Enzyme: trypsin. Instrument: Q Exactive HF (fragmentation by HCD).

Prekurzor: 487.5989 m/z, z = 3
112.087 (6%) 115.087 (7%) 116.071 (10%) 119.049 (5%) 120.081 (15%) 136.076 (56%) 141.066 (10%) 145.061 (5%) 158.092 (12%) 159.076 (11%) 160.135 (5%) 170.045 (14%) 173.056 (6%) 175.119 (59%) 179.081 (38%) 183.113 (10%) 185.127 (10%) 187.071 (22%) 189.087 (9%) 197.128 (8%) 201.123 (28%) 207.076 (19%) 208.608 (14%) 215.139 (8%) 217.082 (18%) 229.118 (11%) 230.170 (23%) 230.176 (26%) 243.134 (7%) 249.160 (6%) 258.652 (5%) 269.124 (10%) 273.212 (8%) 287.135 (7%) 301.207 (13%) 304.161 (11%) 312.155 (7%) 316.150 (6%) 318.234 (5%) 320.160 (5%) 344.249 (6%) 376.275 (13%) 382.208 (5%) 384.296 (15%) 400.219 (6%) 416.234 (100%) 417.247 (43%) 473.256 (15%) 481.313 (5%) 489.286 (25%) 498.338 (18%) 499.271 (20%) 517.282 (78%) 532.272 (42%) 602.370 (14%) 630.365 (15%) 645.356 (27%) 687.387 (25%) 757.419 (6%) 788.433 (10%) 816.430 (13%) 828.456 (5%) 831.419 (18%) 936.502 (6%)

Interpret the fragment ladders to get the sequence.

Charge 3+ and m/z 487.5989 put the neutral mass of the precursor at 1459.775 Da.

With water plus a proton (19.018) as the starting point, the y ladder from the C-terminus reads:
y1 175.119: +156.101 = R
y2 304.161: +129.042 = E
y3 417.247: +113.086 = L/I
y4 532.272: +115.025 = D
y5 645.356: +113.084 = L/I
y 831.419: +186.063 = a gap (could be W, or A + D, or E + G, in either order)
Gap between the last y ion and the whole peptide (MH+): 629.36 = a gap, not read here

b series from the N-terminal end, starting value H+ (1.007):
b1 301.207: +300.200 = A with the terminal +229.16
b2 416.234: +115.027 = D
b3 517.282: +101.048 = T
b4 630.365: +113.083 = L/I
b5 687.387: +57.022 = G
b6 816.430: +129.043 = E

This spectrum was matched to [+229.1629]-ADTLGELDLER, which has a computed mass of 1459.772 Da. The masses do not tell L from I, so that choice is not read from the ladders.

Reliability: secure, 99%
Fragment ions:
ion	m/z
imm R-NH3	112.087
y1-NH3	158.092
int(GE-CO)	159.076
y1	175.119
int(GE)	187.071
int(DT-CO)	189.087
int(TL-H2O)	197.128
int(LD-CO)	201.123
int(TL)	215.139
int(DT)	217.082
int(LD)	229.118
whole tag	230.170
int(EL)	243.134
a1	273.212
y2-NH3	287.135
b1	301.207
y2	304.161
y3-NH3	400.219
b2	416.234
y3	417.247
a3	489.286
b3-H2O	499.271
b3	517.282
y4	532.272
a4	602.370
b4	630.365
y5	645.356
b5	687.387
a6	788.433
b6	816.430
y7	831.419